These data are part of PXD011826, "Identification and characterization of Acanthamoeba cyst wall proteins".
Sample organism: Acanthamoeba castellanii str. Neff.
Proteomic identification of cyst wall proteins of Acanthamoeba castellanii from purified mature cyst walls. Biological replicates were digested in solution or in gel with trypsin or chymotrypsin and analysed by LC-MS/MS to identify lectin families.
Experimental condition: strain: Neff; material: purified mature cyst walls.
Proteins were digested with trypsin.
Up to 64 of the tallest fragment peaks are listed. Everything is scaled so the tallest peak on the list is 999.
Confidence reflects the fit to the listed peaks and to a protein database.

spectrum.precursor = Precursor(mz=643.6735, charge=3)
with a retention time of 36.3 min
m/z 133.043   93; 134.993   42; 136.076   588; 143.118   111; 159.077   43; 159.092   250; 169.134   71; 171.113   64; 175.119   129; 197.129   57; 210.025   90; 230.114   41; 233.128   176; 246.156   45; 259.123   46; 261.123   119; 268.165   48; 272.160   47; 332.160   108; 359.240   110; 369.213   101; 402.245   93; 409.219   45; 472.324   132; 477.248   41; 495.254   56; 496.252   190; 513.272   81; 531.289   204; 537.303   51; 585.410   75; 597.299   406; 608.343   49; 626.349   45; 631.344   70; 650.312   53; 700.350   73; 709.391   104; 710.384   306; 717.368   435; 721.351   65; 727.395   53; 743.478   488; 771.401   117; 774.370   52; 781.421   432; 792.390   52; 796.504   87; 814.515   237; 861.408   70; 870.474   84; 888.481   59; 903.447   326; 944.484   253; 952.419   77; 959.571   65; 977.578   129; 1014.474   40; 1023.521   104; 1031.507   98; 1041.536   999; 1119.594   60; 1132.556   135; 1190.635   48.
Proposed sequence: TGLTNYAAC(cam)YATGLLLAR (confidence 0.90)
Mods: carbamidomethylation on C9
Molecular formula: C85H137N23O26S
Theoretical neutral mass: 1927.9826 Da
Cleavages seen: 13 of 17
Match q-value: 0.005
Source protein: Ribosomal L18p/L5e family (ACA1_378220, L8GRC7)
Species: Acanthamoeba castellanii
Observed mass: 1927.999 Da
Assigned peaks: 133.043 = imm(C(cam)) | 136.076 = imm(Y) | 159.077 = b2 | 175.119 = y1 | 230.114 = int. ATG | 246.156 = y2 | 272.160 = b3 | 359.240 = y3 | 472.324 = y4 | 585.410 = y5 | 631.344 = y12-H2O²⁺ | 650.312 = b6 | 721.351 = b7 | 743.478 = y7 | 792.390 = b8 | 796.504 = y8-H2O | 814.515 = y8 | 952.419 = b9 | 959.571 = y9-H2O | 977.578 = y9 | 1119.594 = y10-H2O | 1190.635 = y11-H2O
Probable co-eluting peptide: IGYPTVASVPYALTSSFR, charge 3, m/z 643.68; its peaks: 171.113 = b2 | 409.219 = y3 | 496.252 = y4 | 597.299 = y5 | 710.384 = y6 | 781.421 = y7 | 888.481 = b9 | 944.484 = y8 | 1041.536 = y9